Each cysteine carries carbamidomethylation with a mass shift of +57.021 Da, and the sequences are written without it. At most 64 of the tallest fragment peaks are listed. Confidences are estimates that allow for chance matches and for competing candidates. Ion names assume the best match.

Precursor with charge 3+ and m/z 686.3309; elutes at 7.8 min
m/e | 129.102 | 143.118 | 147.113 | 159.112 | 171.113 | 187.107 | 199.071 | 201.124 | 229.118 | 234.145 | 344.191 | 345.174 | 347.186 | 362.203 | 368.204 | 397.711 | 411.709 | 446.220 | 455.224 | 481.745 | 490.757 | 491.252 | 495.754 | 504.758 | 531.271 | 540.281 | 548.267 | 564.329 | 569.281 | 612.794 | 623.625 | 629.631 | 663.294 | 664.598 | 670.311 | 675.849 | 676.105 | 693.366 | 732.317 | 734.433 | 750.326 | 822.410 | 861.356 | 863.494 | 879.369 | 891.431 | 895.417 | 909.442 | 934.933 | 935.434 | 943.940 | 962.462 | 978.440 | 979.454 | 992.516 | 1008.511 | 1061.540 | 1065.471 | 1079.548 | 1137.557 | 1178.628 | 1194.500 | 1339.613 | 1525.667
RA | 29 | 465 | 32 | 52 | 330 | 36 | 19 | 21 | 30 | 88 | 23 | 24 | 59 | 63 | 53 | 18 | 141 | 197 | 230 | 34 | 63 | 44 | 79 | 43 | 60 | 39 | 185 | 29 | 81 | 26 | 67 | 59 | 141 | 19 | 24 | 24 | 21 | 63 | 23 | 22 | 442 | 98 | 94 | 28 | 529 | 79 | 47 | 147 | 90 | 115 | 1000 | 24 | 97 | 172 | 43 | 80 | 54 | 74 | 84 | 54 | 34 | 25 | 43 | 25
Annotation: {"129.102": "y1-H2O", "143.118": "a2", "147.113": "y1", "159.112": "internal SV-CO", "171.113": "b2", "187.107": "internal SV", "201.124": "internal VE-CO", "229.118": "internal VE", "234.145": "y2", "344.191": "y3-H2O", "345.174": "y3-NH3", "362.203": "y3", "368.204": "internal PNR", "531.271": "b10-H2O++", "540.281": "b10++", "548.267": "y5", "564.329": "internal PNRPV", "629.631": "y17+++", "663.294": "y6", "693.366": "internal PNRPVE", "732.317": "y7-H2O", "734.433": "b7", "750.326": "y7", "861.356": "y8-H2O", "879.369": "y8", "895.417": "y16++", "934.933": "y17-H2O++", "935.434": "y17-NH3++", "943.940": "y17++", "978.440": "y9", "979.454": "y18++", "992.516": "b9", "1061.540": "b10-H2O", "1065.471": "y10", "1079.548": "b10"}
Peptide: VAPNRPVEESVESDGEQSK - 0.99
Molecular formula: C84H137N25O35
Bonds covered: 13 of 18
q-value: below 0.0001
Order taken from the database: N4-V7, G15-E16

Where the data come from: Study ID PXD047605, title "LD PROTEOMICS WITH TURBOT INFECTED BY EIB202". Organism(s): Scophthalmus maximus. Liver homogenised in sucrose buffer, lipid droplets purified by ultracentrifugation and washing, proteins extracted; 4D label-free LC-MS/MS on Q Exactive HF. Experimental condition: material: liver lipid droplets; time: 48 hours post-injection; treatment: PBS injection (control). The digest was prepared with trypsin. These are HCD spectra acquired on Q Exactive HF.